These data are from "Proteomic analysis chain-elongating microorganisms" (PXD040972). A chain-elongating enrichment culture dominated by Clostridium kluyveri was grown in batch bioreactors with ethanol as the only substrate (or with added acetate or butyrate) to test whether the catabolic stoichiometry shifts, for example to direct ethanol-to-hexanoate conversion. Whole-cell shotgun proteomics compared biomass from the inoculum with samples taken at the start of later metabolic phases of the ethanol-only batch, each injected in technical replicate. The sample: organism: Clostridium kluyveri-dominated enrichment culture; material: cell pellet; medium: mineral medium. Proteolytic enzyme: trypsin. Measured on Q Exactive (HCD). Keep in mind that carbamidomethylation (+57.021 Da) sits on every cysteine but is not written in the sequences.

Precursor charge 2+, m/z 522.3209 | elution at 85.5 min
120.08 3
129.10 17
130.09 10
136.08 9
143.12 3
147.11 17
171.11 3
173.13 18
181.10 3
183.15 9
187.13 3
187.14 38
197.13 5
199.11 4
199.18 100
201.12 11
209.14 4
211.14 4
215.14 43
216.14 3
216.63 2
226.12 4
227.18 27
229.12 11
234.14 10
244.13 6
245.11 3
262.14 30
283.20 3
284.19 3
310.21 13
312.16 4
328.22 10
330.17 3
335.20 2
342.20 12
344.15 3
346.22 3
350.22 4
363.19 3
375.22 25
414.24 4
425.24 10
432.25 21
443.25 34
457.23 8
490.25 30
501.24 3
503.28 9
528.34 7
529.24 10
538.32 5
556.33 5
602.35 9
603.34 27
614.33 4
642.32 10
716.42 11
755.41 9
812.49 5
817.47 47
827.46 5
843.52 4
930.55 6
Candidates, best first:
- IITLIDIDK: 0.99
Modifications: none
Cleavages seen: 8 of 8
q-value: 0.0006
Order not fixed by the main ion series: none
Explained peaks:
ion	m/z
a2	199.18
y7	817.47
IT internal	215.14
IT-CO internal	187.14
TLID internal	443.25
y4	490.25
y2	262.14
y5	603.34
b2	227.18
y3	375.22
y1-H2O	129.10
y1	147.11
b3-H2O	310.21
LID internal	342.20
ID internal	229.12
ID-CO internal	201.12
y6	716.42
b3	328.22
y1-NH3	130.09
IDID internal	457.23
y8	930.55
y2-H2O	244.13
IT-H2O internal	197.13
DID internal	344.15
y2-NH3	245.11